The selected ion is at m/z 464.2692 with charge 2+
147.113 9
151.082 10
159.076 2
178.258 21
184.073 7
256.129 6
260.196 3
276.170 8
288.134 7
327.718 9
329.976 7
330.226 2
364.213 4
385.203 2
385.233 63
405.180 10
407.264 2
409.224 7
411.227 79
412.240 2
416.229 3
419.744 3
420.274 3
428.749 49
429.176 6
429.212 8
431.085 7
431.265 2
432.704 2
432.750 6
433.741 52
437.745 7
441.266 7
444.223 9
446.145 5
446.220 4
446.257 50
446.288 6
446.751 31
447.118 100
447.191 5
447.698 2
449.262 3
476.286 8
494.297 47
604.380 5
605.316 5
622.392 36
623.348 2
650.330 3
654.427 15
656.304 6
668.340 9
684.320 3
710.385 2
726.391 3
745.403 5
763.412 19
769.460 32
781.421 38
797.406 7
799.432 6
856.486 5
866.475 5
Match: ASFKSFLK
Confidence: very strong, 99%
Modified residues: none; Elemental formula: C45H70N10O11; Calculated mass: 926.5226 Da; Precursor mass error: +1.4 ppm; Explained intensity: 38%; Organism: Homo sapiens
Fragment matches:
147.113 9 y1
151.082 10 unassigned
159.076 2 b2
178.258 21 unassigned
184.073 7 unassigned
256.129 6 unassigned
260.196 3 y2
276.170 8 unassigned
288.134 7 b3-H2O
327.718 9 unassigned
329.976 7 unassigned
330.226 2 unassigned
364.213 4 unassigned
385.203 2 unassigned
385.233 63 y6 2+
405.180 10 unassigned
407.264 2 y3
409.224 7 unassigned
411.227 79 unassigned
412.240 2 unassigned
416.229 3 b4-H2O
419.744 3 y7-H2O 2+
420.274 3 unassigned
428.749 49 y7 2+
429.176 6 unassigned
429.212 8 unassigned
431.085 7 unassigned
431.265 2 unassigned
432.704 2 unassigned
432.750 6 unassigned
433.741 52 unassigned
437.745 7 unassigned
441.266 7 unassigned
444.223 9 unassigned
446.145 5 unassigned
446.220 4 unassigned
446.257 50 unassigned
446.288 6 unassigned
446.751 31 unassigned
447.118 100 unassigned
447.191 5 unassigned
447.698 2 unassigned
449.262 3 unassigned
476.286 8 y4-H2O
494.297 47 y4
604.380 5 y5-H2O
605.316 5 unassigned
622.392 36 y5
623.348 2 unassigned
650.330 3 b6-H2O
654.427 15 unassigned
656.304 6 unassigned
668.340 9 b6
684.320 3 unassigned
710.385 2 unassigned
726.391 3 unassigned
745.403 5 unassigned
763.412 19 b7-H2O
769.460 32 y6
781.421 38 b7
797.406 7 unassigned
799.432 6 unassigned
856.486 5 y7
866.475 5 unassigned

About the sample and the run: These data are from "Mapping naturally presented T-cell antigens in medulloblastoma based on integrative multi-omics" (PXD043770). Biological source: Homo sapiens. Sample details: material: brain tumor tissue; clinical group: medulloblastoma; extract: HLA class I immunoprecipitation (W6/32). The peptides were analyzed without enzymatic digestion. Spectra from Orbitrap Fusion Lumos, fragmentation method CID.